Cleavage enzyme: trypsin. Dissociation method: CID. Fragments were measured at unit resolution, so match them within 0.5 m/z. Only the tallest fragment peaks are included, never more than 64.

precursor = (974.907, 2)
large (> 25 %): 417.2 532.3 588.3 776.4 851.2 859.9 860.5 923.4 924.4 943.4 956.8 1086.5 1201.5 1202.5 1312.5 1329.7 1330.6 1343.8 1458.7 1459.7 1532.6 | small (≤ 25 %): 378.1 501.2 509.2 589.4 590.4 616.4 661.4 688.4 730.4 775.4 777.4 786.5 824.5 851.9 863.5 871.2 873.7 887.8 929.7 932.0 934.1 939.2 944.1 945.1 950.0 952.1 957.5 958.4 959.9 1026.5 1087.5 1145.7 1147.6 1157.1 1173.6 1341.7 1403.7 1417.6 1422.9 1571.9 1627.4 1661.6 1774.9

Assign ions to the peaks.
417.2 -> y3; 532.3 -> y4; 661.4 -> y5; 776.4 -> y6; 923.4 -> y7; 1086.5 -> y8; 1201.5 -> y9; 1329.7 -> y10; 1458.7 -> y11; 786.5 -> y12++; 859.9 -> y13++; 378.1 -> b3; 863.5 -> b7; 1026.5 -> b8; 1173.6 -> b9; 1417.6 -> b11; 1532.6 -> b12; 1661.6 -> b13; 1774.9 -> b14; 1312.5 -> y10-NH3; 730.4 -> b6-H2O; 777.4 -> y6 isotope; 1087.5 -> y8 isotope; 1202.5 -> y9 isotope; 1330.6 -> y10 isotope; 1459.7 -> y11 isotope

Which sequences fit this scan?
TEFIEQDYM[Oxidation]DEDEIR 0.99

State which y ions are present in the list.
y3, y4, y5, y6, y7, y8, y9, y10, y11, y12 and y13.

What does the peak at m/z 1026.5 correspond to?
m/z 1026.5 is labelled b8, which refers to the first 8 residues (TEFIEQDY), charge 1+.